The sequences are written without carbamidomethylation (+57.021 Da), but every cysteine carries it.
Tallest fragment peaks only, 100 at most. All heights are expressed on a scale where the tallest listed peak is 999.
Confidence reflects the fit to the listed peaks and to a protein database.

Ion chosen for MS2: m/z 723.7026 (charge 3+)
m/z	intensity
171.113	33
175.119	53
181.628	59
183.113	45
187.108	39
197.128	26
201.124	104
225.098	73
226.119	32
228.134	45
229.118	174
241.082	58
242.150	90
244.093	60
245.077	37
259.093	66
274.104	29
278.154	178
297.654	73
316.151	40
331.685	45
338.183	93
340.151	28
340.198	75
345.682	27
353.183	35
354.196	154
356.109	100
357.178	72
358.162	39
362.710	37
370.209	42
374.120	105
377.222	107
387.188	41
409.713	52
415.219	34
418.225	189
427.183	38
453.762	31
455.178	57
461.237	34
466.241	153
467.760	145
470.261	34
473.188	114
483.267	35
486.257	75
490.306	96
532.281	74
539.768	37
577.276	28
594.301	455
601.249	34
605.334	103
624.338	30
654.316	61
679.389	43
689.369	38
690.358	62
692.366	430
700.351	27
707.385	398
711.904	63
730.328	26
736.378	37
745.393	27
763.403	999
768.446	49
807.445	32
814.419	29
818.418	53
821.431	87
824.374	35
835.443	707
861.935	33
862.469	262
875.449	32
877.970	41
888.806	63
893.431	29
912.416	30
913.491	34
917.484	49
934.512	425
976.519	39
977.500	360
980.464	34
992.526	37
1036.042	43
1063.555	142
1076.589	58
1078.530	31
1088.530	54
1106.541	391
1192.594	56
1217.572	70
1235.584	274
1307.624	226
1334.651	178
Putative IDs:
1. SHIQQLQVEEDVASDLVMK (prob. 99%)
PTMs: none
Theoretical neutral mass: 2168.0783 Da
Error: +3.5 ppm
Explained intensity: 83%
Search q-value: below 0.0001
Fragment annotation: VA internal = 171.113, VE-CO internal = 201.124, b2 = 225.098, QV internal = 228.134, VE internal = 229.118, EE-H2O internal = 241.082, IQ internal = 242.150, ED internal = 245.077, EE internal = 259.093, ASD internal = 274.104, y2 = 278.154, b5++ = 297.654, SDL internal = 316.151, b3 = 338.183, VEE-H2O internal = 340.151, b6-NH3++ = 345.682, b6++ = 354.196, EED-H2O internal = 356.109, QVE internal = 357.178, VEE internal = 358.162, IQQ internal = 370.209, EED internal = 374.120, y3 = 377.222, ASDL internal = 387.188, b7-NH3++ = 409.713, SDLV internal = 415.219, b7++ = 418.225, b4 = 466.241, b8++ = 467.760, LQVE internal = 470.261, VEED internal = 473.188, y4 = 490.306, b9++ = 532.281, b5-NH3 = 577.276, b5 = 594.301, y5 = 605.334, b11++ = 654.316, a6 = 679.389, b6-H2O = 689.369, b6-NH3 = 690.358, y6 = 692.366, b6 = 707.385, y7-H2O = 745.393, y7 = 763.403, a7 = 807.445, b7-NH3 = 818.418, b7 = 835.443, y8 = 862.469, b8-NH3 = 917.484, b8 = 934.512, y9 = 977.500, b9 = 1063.555, y10-H2O = 1088.530, y10 = 1106.541, b10 = 1192.594, y11-H2O = 1217.572, y11 = 1235.584, b11 = 1307.624, y12 = 1334.651

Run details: Material from Cricetulus griseus was analysed. Experimental condition: strain: CHO-K1GS (non-antibody producing); material: cell pellet; medium: CD FortiCHO with 4 mM L-glutamine; treatment: cycloheximide before harvest; dose: 100 µg/ml for 5 min; time: 96 h (exponential phase). Cleavage enzyme: trypsin. Instrument: Orbitrap Eclipse; fragmentation: HCD.